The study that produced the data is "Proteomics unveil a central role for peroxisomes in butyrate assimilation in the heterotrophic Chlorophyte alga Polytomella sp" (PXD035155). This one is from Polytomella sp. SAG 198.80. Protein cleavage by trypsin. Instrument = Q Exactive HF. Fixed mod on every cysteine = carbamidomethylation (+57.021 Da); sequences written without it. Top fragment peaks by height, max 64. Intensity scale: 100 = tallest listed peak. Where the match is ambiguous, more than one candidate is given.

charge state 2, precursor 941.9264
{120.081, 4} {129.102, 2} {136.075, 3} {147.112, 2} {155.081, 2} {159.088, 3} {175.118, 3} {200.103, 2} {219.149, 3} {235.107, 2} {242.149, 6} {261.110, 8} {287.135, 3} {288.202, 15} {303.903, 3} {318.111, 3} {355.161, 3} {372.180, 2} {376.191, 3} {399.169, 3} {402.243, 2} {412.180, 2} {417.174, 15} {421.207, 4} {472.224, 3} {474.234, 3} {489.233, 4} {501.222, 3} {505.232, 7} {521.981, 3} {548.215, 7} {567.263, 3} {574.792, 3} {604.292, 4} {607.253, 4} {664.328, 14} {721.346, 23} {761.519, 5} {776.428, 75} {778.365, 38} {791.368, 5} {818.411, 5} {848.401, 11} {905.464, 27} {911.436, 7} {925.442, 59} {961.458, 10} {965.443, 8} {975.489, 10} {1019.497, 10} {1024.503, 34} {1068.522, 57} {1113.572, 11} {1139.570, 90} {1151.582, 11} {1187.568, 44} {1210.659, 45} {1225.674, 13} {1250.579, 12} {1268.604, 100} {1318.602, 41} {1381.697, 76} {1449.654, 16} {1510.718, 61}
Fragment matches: {"y1 +K": 147.112, "y5": 664.328, "y6 +G": 721.346, "y7 +G": 778.365, "y8 +F": 925.442, "y9 +V": 1024.503, "y10 +Y": 1187.568, "y11 +M": 1318.602, "y12 +M": 1449.654, "b2 +QA": 200.103, "b3 +S": 287.135, "y1-H2O": 129.102, "y3-NH3": 421.207, "b4-NH3": 417.174, "b5-NH3": 548.215, "PEQ internal": 355.161, "GPEQ internal": 412.180, "immonium F": 120.081, "immonium Y": 136.075}
What it could be:
1. QASFMMYVFGGPEQYK	0.99
Mods: none
Elemental formula: C87H123N19O24S2
Intensity explained: 30%
Bond coverage: 11 of 15
Source protein: Group 1 truncated hemoglobin (PPAR00522_LOCUS21162, A0A7S0VKG0)
Precursor neutral mass: 1881.838 Da
Stretches of unproven order: Q1-A2, P12-Y15
Apparently also in the isolation window: AIGMELEAYEPYLDLR/2 at m/z 941.97, with y1 175.118, b3 242.149, y2 288.202, y6 776.428, y7 905.464, y9 1139.570, y10 1268.604, y11 1381.697